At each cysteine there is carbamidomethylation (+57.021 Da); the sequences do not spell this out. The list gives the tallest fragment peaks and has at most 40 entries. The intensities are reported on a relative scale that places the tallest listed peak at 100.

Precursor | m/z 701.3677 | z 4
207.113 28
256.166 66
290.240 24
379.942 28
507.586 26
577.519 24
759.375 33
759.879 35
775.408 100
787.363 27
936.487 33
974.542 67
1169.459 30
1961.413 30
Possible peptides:
1. IAALQSFAEQLIGADHYAKPEIFNR, probability 0.60
Annotation:
  256.17 b3
  759.38 y13++
  759.88 y13++ isotope
  775.41 y6
  936.49 y16++
  974.54 y8

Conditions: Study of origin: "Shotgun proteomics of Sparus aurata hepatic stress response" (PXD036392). The sample comes from Sparus aurata. Enzyme: trypsin. Run on Q Exactive.